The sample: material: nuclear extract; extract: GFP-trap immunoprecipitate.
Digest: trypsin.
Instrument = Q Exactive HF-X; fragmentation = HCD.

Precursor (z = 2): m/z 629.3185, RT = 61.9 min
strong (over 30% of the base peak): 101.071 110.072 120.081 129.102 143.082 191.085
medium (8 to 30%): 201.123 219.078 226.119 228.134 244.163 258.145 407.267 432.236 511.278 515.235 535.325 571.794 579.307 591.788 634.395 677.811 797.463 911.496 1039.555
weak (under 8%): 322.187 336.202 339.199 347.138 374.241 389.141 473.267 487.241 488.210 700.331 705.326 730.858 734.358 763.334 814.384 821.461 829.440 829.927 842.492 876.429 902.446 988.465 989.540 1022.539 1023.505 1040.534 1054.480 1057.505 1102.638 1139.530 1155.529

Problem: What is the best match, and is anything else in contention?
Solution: SMQNYVQFLK, 0.99

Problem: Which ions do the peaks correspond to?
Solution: y1-H2O (129.102), immonium F (120.081), a2 (191.085), immonium Q (101.071), b2 (219.078), y3 (407.267), y5 (634.395), y4 (535.325), y7 (911.496), y6 (797.463), y8 (1039.555), y8-NH3 (1022.539), b3 (347.138)

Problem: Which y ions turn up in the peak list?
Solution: y3, y4, y5, y6, y7 and y8.

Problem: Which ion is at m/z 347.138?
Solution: m/z 347.138 is due to b3, that is, the first 3 residues (SMQ), charge 1+.

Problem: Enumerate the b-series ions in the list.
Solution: b2 and b3.